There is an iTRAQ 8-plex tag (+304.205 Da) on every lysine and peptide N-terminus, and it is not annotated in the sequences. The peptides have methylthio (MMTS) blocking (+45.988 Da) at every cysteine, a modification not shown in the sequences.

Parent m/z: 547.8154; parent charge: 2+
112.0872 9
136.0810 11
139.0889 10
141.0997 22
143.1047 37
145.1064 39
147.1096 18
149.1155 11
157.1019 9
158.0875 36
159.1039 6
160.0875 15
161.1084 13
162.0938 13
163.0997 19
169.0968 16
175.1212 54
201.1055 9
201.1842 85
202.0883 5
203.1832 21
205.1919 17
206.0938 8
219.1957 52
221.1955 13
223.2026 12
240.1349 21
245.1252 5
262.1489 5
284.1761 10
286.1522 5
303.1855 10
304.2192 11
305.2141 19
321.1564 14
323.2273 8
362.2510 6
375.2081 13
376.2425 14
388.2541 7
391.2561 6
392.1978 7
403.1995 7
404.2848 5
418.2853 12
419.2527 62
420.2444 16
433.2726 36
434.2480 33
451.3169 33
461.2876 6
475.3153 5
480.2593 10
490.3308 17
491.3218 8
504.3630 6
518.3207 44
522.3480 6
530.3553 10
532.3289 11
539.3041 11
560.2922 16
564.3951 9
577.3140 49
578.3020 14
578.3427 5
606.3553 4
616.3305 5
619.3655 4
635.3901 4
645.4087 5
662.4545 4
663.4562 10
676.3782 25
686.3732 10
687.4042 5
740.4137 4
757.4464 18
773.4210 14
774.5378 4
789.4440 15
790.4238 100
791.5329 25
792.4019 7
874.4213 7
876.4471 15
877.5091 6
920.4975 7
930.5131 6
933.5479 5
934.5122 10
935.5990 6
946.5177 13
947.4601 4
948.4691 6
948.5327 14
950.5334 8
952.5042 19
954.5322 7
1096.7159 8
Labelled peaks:
175.1212,y(1)+ +R
480.2593,y(4)+ +AAY
577.3140,y(5)+ +P
676.3782,y(6)+ +V
419.2527,b(1)+ +N
518.3207,b(2)+ +V
757.4464,b(5)+ +PAA
920.4975,b(6)+ +Y
321.1564,y(2)-NH3+
392.1978,y(3)-NH3+
560.2922,y(5)-NH3+
740.4137,b(5)-NH3+
391.2561,a(1)+
490.3308,a(2)+
539.3041,parent-NH3++
240.1349,int(PAA)
403.1995,int(PAAY)
112.0872,imm R-NH3
305.2141,intact tag
Proposed peptides:
#1 NVPAAYR	highly likely
Mods: only the fixed ones
Calculated monoisotopic mass: 1093.6187 Da
Mass error: -2.2 ppm
Matched intensity: 26%
Bond coverage: 5 of 6
Protein match: Cation-dependent mannose-6-phosphate receptor (M6PR, P20645)
Species: Homo sapiens
Observed mass: 1093.616 Da
Order not fixed by the main ion series: none

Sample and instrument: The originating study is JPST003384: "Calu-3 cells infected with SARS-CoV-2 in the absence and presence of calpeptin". In terms of species, the sample is from Homo sapiens. Experimental condition: strain: Calu-3; material: cells. Cleaved with trypsin. The instrument in this experiment was TripleTOF 5600.